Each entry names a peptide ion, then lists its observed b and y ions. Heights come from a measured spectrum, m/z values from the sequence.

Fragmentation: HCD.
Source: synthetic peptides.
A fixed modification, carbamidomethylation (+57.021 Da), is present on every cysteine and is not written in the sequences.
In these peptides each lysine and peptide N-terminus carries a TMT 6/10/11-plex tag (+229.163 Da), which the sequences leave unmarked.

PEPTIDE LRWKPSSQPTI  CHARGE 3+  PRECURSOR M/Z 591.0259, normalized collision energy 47
mz[132.102]=490 [y1] mz[233.150]=926 [y2] mz[250.181]=381 [b2^2] mz[330.202]=363 [y3]
mz[343.254]=345 [b1] mz[521.850]=400 [b4^2] mz[613.892]=418 [b6^2] mz[657.408]=999 [b7^2]
mz[685.435]=527 [b3] mz[721.438]=418 [b8^2]

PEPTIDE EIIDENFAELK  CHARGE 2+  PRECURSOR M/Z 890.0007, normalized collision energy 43
mz[359.213]=999 [b1] mz[376.276]=360 [y1] mz[472.297]=500 [b2] mz[489.360]=240 [y2]
mz[585.381]=150 [b3] mz[618.402]=110 [y3] mz[689.440]=100 [y4] mz[700.408]=420 [b4]
mz[829.450]=130 [b5] mz[836.508]=50 [y5] mz[943.493]=160 [b6] mz[950.551]=30 [y6]
mz[1079.593]=40 [y7] mz[1090.562]=70 [b7] mz[1161.599]=50 [b8] mz[1194.620]=30 [y8]
mz[1290.641]=40 [b9] mz[1307.704]=20 [y9] mz[1420.788]=10 [y10]

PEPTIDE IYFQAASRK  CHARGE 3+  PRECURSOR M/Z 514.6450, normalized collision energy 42
mz[343.254]=420 [b1] mz[345.727]=30 [y4^2] mz[376.276]=999 [y1] mz[381.245]=60 [y5^2]
mz[445.274]=60 [y6^2] mz[506.318]=729 [b2] mz[518.809]=100 [y7^2] mz[583.830]=50 [b8^2]
mz[600.340]=240 [y8^2] mz[619.409]=20 [y3] mz[653.386]=400 [b3] mz[690.446]=50 [y4]
mz[761.483]=60 [y5] mz[781.445]=250 [b4] mz[852.482]=100 [b5] mz[889.542]=60 [y6]
mz[1036.610]=50 [y7] mz[1199.673]=60 [y8]

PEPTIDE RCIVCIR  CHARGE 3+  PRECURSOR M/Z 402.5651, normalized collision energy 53
mz[175.119]=999 [y1] mz[193.639]=440 [b1^2] mz[224.620]=10 [y3^2] mz[273.655]=559 [b2^2]
mz[274.155]=120 [y4^2] mz[288.203]=160 [y2] mz[330.197]=100 [b3^2] mz[330.697]=30 [y5^2]
mz[379.731]=20 [b4^2] mz[386.271]=210 [b1] mz[448.234]=180 [y3] mz[546.302]=50 [b2]
mz[547.302]=110 [y4] mz[659.386]=20 [b3] mz[660.386]=40 [y5] mz[820.417]=20 [y6]

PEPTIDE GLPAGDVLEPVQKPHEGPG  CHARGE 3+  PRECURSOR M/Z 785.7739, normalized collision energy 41
mz[173.092]=110 [y2] mz[230.114]=30 [y3] mz[287.192]=180 [b1] mz[359.156]=20 [y4]
mz[400.276]=539 [b2] mz[496.215]=80 [y5] mz[497.328]=20 [b3] mz[568.366]=80 [b4]
mz[593.268]=140 [y6] mz[625.387]=70 [b5] mz[637.856]=30 [y10^2] mz[740.414]=999 [b6]
mz[839.482]=290 [b7] mz[950.526]=30 [y7] mz[952.567]=90 [b8] mz[1078.584]=10 [y8]
mz[1081.609]=70 [b9] mz[1177.653]=10 [y9] mz[1274.705]=40 [y10]

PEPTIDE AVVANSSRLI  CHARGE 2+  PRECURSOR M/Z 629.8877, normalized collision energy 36
mz[301.207]=999 [b1] mz[400.276]=707 [b2] mz[401.287]=146 [y3] mz[499.344]=487 [b3]
mz[570.381]=341 [b4] mz[575.351]=73 [y5] mz[684.424]=244 [b5] mz[689.394]=122 [y6]
mz[760.431]=317 [y7] mz[771.456]=146 [b6] mz[858.488]=366 [b7] mz[859.500]=707 [y8]
mz[958.568]=487 [y9]

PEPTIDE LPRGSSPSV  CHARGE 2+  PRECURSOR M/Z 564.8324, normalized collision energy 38
mz[118.086]=80 [y1] mz[205.118]=190 [y2] mz[302.171]=999 [y3] mz[327.218]=70 [b4^2]
mz[343.254]=849 [b1] mz[370.734]=140 [b5^2] mz[389.203]=100 [y4] mz[414.250]=420 [b6^2]
mz[462.777]=110 [b7^2] mz[506.293]=629 [b8^2] mz[596.408]=30 [b3] mz[740.462]=20 [b5]
mz[786.410]=480 [y8] mz[827.494]=70 [b6] mz[1011.578]=20 [b8]